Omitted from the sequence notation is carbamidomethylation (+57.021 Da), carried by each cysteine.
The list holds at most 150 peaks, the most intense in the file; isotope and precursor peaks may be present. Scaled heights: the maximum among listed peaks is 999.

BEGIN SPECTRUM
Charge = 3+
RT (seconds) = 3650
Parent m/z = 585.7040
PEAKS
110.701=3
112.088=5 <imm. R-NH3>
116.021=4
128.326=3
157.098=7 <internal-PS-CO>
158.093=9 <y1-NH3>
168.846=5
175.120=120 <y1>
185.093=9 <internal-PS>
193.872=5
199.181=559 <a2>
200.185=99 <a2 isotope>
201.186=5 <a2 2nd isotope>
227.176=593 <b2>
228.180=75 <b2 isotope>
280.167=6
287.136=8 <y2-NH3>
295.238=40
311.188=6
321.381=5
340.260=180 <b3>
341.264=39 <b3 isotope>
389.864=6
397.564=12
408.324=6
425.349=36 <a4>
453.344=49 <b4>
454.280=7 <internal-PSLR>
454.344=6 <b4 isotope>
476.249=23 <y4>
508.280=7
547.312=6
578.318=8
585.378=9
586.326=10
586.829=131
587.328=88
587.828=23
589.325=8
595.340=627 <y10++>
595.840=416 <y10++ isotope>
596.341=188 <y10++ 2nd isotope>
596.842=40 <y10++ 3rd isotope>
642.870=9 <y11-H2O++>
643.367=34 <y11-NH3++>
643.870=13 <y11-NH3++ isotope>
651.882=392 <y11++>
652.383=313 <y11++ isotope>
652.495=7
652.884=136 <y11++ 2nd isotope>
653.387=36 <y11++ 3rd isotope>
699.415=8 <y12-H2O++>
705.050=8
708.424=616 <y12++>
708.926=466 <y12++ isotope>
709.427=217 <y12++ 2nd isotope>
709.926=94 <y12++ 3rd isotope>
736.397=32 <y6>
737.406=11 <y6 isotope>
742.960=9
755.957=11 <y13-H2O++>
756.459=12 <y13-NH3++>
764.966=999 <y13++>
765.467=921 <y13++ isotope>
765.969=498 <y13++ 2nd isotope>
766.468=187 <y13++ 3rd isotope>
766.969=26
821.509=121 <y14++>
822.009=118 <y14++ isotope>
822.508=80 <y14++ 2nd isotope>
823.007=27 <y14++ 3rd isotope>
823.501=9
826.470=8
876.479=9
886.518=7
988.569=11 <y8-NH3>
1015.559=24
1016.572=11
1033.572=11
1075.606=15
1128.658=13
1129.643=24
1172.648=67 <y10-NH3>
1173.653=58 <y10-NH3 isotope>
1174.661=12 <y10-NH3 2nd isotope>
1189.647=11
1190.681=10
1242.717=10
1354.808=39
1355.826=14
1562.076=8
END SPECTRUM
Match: LLLLLPSLRFITAER
Match probability: 99%
Formula: C83H143N21O20 | Theoretical neutral mass: 1754.0818 Da | Precursor mass error: +4.7 ppm | Backbone bonds with an ion: 8 of 14 | From protein: Photoreceptor-specific nuclear receptor (NR2E3, Q9Y5X4) | Location: 371-385 | Taxon: Homo sapiens | Neutral mass: 1754.090 Da | Order taken from the database: P6-R9, F10-I11, T12-E14

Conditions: Organism of origin: Homo sapiens. Protein digestion was performed with trypsin. Fragmentation type: HCD.